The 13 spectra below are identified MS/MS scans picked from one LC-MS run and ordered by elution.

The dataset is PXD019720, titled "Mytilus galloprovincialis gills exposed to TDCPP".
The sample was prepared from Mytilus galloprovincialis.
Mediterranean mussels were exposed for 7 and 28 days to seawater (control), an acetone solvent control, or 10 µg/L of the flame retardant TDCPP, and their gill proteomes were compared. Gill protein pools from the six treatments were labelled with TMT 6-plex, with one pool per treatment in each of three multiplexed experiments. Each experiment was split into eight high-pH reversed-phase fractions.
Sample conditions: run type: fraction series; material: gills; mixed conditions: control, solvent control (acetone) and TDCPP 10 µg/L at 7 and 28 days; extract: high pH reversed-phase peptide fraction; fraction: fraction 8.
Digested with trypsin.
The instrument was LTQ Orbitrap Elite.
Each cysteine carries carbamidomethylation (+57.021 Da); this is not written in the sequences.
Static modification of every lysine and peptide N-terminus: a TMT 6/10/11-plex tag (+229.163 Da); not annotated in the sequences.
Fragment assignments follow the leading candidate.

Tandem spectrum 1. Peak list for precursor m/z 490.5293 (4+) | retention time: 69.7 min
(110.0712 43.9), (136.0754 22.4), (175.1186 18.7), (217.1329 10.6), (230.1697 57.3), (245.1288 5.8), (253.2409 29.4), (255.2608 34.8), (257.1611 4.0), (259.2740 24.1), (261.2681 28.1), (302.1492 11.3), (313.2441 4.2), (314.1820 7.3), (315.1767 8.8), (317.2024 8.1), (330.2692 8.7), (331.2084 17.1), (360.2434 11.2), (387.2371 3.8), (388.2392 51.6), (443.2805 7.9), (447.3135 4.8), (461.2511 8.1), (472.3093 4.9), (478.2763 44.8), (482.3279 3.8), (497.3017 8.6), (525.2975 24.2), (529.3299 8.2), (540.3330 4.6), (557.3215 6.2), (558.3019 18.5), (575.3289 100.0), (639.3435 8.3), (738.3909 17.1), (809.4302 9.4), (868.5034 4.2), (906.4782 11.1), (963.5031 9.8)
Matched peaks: imm. H (110.0712); imm. Y (136.0754); y1 (175.1186); int(PF-CO) (217.1329); intact tag (230.1697); int(PF) (245.1288); y2-NH3 (257.1611); int(PFG) (302.1492); y3-NH3 (314.1820); b1 (317.2024); y3 (331.2084); a2 (360.2434); b2 (388.2392); y4-NH3 (461.2511); int(NK) (472.3093); y4 (478.2763); a3 (497.3017); b3 (525.2975); int(NKG) (529.3299); y5-NH3 (558.3019); y5 (575.3289); b4 (639.3435); y6 (738.3909); y7 (809.4302); y8 (906.4782); y9 (963.5031)
Possible sequences:
* SAHNKGPAYPFGVR (99%)
Calculated mass: 1958.0892 Da | From protein: Outer dense fiber protein 3 (MGAL_10B080979, A0A8B6DGA0) | Organism: Mytilus galloprovincialis

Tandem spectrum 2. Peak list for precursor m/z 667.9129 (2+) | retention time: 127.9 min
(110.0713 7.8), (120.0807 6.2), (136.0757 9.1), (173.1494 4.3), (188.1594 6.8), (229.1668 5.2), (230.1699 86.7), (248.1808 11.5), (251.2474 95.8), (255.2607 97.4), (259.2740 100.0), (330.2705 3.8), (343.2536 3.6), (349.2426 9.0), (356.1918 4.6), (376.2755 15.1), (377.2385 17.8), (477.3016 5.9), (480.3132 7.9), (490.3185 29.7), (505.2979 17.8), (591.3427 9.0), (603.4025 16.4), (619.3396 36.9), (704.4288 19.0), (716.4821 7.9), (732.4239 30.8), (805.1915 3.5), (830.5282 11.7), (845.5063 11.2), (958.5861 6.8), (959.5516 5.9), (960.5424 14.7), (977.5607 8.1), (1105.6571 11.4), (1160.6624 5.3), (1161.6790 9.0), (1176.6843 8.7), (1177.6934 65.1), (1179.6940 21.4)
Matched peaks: imm. F (120.0807); intact tag (230.1699); a1 (349.2426); int(QNL) (356.1918); y1 (376.2755); b1 (377.2385); a2 (477.3016); y2 (490.3185); b2 (505.2979); a3 (591.3427); y3 (603.4025); b3 (619.3396); a4 (704.4288); y4 (716.4821); b4 (732.4239); y5 (830.5282); b5 (845.5063); y6 (958.5861); b6 (959.5516)
Possible sequences:
* FQNLINK (99%)
Calculated mass: 1333.8124 Da | From protein: Mitochondrial import inner membrane translocase subunit (MGAL_10B077171, A0A8B6G0I9) | Organism: Mytilus galloprovincialis

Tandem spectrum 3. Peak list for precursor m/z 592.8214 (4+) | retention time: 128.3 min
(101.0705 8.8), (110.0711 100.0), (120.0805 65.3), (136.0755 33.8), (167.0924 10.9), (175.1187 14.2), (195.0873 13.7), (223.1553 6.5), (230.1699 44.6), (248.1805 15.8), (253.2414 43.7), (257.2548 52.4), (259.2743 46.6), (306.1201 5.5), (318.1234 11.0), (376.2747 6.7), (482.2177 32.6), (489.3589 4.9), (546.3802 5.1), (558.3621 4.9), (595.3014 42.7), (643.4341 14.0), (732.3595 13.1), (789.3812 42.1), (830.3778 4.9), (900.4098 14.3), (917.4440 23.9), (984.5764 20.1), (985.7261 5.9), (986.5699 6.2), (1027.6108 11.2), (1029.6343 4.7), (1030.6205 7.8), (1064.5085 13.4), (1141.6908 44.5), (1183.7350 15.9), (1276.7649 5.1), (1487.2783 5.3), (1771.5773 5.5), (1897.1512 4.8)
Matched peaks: imm. Q (101.0705); imm. H (110.0711); imm. F (120.0805); imm. Y (136.0755); int(GH-CO) (167.0924); y1 (175.1187); int(GH) (195.0873); intact tag (230.1699); y2-NH3 (318.1234); y3 (482.2177); y4 (595.3014); y5 (732.3595); y6 (789.3812); y7-NH3 (900.4098); y7 (917.4440); y8 (1064.5085); b6 (1141.6908)
Possible sequences:
* QKPLTDYFQGHIFCR (99%)
Calculated mass: 2367.2564 Da | From protein: Elongation factor Tu, mitochondrial (MGAL_10B052720, A0A8B6EGY0) | Organism: Mytilus galloprovincialis

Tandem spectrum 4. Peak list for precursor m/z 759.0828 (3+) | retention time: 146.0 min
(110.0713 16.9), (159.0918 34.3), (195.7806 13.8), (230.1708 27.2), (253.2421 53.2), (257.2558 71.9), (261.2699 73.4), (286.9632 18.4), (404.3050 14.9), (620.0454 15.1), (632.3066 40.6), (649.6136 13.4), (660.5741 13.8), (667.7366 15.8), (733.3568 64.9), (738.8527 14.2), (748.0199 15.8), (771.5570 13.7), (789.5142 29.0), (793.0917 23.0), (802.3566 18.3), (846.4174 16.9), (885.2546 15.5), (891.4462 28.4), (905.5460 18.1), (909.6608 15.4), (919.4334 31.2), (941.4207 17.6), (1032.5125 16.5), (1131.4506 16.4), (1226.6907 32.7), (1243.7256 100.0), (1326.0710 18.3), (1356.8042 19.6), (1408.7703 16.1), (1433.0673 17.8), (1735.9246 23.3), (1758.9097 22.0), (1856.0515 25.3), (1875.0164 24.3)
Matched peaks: imm. W (159.0918); intact tag (230.1708); b4 (632.3066); b5 (733.3568); y5 (789.5142); a6 (891.4462); b6 (919.4334); b7 (1032.5125); y9-NH3 (1226.6907); y9 (1243.7256); y10 (1356.8042)
Possible sequences:
* GTEDTWLPLEDVKTGR (90%)
Calculated mass: 2274.2262 Da

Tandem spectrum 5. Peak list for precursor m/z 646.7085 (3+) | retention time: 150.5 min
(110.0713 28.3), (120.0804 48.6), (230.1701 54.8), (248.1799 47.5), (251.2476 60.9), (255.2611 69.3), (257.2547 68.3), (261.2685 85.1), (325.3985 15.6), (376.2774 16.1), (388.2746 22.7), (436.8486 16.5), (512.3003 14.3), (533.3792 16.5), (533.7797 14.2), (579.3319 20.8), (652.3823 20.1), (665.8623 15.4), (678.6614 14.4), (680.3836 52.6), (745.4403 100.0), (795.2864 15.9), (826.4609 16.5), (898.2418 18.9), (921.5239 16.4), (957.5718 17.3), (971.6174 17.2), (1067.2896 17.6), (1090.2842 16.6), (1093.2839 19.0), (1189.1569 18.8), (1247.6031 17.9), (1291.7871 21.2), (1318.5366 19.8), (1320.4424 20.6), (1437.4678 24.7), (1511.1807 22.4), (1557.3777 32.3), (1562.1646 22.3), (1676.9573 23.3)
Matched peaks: imm. F (120.0804); intact tag (230.1701); y1 (376.2774); a2 (388.2746); b3 (579.3319); a4 (652.3823); b4 (680.3836); y5 (745.4403)
Possible sequences:
* SVYTPVFGIPQGSK (90%)
Calculated mass: 1937.1028 Da

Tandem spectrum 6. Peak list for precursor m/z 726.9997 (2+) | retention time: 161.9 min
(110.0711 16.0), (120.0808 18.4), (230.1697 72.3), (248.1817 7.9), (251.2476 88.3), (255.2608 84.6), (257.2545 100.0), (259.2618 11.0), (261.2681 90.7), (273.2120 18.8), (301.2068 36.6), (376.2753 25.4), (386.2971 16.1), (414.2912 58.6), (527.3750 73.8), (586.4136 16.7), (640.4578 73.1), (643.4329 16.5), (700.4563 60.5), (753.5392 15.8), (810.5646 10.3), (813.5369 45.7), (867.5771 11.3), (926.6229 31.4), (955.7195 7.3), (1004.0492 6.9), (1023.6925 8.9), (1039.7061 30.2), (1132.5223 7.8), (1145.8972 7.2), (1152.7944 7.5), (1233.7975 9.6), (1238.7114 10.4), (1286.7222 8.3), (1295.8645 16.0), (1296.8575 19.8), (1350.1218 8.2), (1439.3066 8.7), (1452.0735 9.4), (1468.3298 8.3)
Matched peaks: intact tag (230.1697); a1 (273.2120); b1 (301.2068); y1 (376.2753); a2 (386.2971); b2 (414.2912); b3 (527.3750); y3 (586.4136); b4 (640.4578); y4 (643.4329); y5 (700.4563); b5 (753.5392); b6 (810.5646); y6 (813.5369); y7 (926.6229); y8 (1039.7061); y9 (1152.7944)
Possible sequences:
* AIILIGGPIK (99%)
Calculated mass: 1451.9845 Da | From protein: Mannose-1-phosphate guanylyltransferase (MGAL_10B027712, A0A8B6DB59) | Organism: Mytilus galloprovincialis

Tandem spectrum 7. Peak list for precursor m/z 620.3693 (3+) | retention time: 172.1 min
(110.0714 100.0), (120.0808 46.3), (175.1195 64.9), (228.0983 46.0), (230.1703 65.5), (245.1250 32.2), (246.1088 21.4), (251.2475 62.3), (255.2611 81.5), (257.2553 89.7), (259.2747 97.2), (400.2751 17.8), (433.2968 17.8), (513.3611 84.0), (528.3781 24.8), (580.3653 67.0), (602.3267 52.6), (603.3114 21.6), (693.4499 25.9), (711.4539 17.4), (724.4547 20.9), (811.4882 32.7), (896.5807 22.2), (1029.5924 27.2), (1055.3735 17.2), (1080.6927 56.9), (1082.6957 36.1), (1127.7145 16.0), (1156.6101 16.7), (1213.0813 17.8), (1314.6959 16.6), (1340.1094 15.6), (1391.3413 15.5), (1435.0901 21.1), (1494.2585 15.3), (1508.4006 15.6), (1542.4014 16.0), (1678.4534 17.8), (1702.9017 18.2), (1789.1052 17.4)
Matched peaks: imm. H (110.0714); imm. F (120.0808); intact tag (230.1703); b2 (400.2751); y2 (433.2968); b3 (513.3611); y3 (580.3653); y4 (693.4499); b5 (724.4547); b6 (811.4882); b8 (1029.5924)
Possible sequences:
* GIIPNSFAHIFGK (99%)
Calculated mass: 1858.0871 Da | From protein: Kinesin-like protein (MGAL_10B024653, A0A8B6BFX3) | Organism: Mytilus galloprovincialis

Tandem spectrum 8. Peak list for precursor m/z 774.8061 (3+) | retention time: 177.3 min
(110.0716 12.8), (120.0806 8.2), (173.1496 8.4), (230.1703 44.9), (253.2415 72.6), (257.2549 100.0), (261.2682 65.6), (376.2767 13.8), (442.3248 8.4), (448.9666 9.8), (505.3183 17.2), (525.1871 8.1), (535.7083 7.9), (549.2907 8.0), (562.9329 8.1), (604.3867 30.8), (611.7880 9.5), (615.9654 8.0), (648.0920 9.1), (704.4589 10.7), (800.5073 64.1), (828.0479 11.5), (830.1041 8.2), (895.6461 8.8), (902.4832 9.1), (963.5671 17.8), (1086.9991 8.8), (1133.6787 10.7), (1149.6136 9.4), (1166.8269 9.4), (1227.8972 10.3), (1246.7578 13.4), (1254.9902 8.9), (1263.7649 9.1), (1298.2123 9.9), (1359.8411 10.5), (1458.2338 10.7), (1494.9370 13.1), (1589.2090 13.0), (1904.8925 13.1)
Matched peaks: imm. F (120.0806); intact tag (230.1703); y1 (376.2767); y2 (505.3183); b3 (549.2907); y3 (604.3867); y5 (800.5073); y6 (963.5671); b6 (1133.6787); b7 (1246.7578); b8 (1359.8411)
Possible sequences:
* FGDKLNLLYPVVEK (99%)
Calculated mass: 2321.3967 Da | From protein: glutamate synthase (ferredoxin) (MGAL_10B086331, A0A8B6E3G0) | Organism: Mytilus galloprovincialis

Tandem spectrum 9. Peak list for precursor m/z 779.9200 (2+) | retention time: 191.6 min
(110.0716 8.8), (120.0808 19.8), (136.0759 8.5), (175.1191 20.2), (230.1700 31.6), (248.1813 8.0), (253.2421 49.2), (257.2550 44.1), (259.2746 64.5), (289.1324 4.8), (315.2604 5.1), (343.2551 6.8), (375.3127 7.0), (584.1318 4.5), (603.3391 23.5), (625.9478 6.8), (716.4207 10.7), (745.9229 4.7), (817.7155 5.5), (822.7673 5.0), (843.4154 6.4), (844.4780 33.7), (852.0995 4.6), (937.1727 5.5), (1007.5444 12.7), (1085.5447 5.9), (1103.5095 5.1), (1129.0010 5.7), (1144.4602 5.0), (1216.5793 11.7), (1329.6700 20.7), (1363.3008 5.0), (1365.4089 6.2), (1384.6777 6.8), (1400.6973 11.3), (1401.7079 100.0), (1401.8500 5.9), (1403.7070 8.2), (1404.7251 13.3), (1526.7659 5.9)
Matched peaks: imm. F (120.0808); imm. Y (136.0759); y1 (175.1191); intact tag (230.1700); y2-NH3 (289.1324); a1 (315.2604); b1 (343.2551); b3 (603.3391); b4 (716.4207); y6 (843.4154); b5 (844.4780); b6 (1007.5444); y8 (1085.5447); y9 (1216.5793)
Possible sequences:
* LMEIQYFVMR (99%)
Calculated mass: 1557.8250 Da | From protein: Golgi apparatus protein 1 (MGAL_10B091160, A0A8B6HJY5) | Organism: Mytilus galloprovincialis

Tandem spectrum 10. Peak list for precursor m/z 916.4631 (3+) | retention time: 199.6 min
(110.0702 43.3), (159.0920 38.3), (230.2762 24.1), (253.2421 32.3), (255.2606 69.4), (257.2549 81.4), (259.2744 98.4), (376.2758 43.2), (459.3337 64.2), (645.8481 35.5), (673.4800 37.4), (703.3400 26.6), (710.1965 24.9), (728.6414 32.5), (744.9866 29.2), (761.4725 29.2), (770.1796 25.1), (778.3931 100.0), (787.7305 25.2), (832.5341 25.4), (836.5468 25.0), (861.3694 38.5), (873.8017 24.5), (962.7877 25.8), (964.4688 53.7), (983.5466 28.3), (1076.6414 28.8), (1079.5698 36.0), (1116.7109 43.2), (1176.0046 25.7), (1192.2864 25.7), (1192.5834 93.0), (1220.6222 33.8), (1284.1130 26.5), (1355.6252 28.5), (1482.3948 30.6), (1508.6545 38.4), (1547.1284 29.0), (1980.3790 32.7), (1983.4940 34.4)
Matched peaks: imm. H (110.0702); imm. W (159.0920); y1 (376.2758); y4 (673.4800); b5 (778.3931); y5 (836.5468); b6 (964.4688); b8 (1192.5834)
Possible sequences:
* TFDGQWIDFMGSCHYLLAK (90%)
Calculated mass: 2746.3653 Da

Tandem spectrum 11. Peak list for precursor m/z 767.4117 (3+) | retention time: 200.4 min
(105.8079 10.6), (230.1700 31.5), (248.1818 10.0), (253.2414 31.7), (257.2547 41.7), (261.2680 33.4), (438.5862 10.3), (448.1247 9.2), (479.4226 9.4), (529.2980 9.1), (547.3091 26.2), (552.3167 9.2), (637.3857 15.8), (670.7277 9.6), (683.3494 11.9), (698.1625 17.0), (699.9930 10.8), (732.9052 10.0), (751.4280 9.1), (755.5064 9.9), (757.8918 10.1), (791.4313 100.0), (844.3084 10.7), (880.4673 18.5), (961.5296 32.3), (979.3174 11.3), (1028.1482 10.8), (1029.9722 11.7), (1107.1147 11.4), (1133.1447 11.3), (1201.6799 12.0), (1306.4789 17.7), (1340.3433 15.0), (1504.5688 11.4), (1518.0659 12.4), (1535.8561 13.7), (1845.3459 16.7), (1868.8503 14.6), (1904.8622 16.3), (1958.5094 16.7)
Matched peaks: intact tag (230.1700); b3-H2O (529.2980); b3 (547.3091); y3 (637.3857); y4 (751.4280); b5 (791.4313); y5 (880.4673); b7 (961.5296)
Possible sequences:
* VMSPFVAMTNIENFNK (90%)
Calculated mass: 2299.2110 Da

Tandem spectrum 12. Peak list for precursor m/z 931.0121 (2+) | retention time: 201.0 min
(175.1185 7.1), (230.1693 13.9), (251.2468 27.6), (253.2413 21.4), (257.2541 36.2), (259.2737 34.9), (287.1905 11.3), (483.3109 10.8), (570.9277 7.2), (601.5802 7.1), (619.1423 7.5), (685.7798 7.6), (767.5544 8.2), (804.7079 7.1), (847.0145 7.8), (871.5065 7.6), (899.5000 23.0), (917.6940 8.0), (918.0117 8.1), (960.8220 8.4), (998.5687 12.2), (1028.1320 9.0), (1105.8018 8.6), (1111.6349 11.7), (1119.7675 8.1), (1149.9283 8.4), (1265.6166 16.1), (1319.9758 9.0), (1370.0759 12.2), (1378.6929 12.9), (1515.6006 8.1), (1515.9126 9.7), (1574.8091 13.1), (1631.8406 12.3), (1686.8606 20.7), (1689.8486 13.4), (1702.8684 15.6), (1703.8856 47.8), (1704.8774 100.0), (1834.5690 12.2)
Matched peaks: y1 (175.1185); intact tag (230.1693); b1 (287.1905); b3 (483.3109); a7 (871.5065); b7 (899.5000); b8 (998.5687); y10 (1265.6166); y11 (1378.6929); y13 (1574.8091)
Possible sequences:
* GPVLSSEVLQWFNR (99%)
Calculated mass: 1860.0097 Da | From protein: Alpha/beta hydrolase fold-3 domain-containing protein (MGAL_10B028443, A0A8B6FEK5) | Organism: Mytilus galloprovincialis

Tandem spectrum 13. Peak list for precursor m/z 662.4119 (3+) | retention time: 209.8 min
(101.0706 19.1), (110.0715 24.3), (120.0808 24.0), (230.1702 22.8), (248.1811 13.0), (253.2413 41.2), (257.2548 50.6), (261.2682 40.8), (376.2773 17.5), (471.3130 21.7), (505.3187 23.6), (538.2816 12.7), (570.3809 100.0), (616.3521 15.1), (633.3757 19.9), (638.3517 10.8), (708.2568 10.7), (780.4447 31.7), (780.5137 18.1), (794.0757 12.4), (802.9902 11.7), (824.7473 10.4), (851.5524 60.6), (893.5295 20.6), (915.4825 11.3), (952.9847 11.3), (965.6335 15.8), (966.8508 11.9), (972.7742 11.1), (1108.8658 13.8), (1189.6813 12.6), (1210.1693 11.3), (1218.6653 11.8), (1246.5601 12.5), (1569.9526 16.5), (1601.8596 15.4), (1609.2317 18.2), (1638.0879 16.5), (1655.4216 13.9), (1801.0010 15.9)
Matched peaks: imm. Q (101.0706); imm. F (120.0808); intact tag (230.1702); y1 (376.2773); b2 (471.3130); y2 (505.3187); b3 (570.3809); y3-NH3 (616.3521); y3 (633.3757); y4 (780.4447); b5 (780.5137); b6 (851.5524); y5 (893.5295)
Possible sequences:
* QLVPIAIQLFQEK (99%)
Calculated mass: 1984.2127 Da | From protein: Blast:Arachidonate 5-lipoxygenase (MGAL_10B094591, A0A8B6ESL5) | Organism: Mytilus galloprovincialis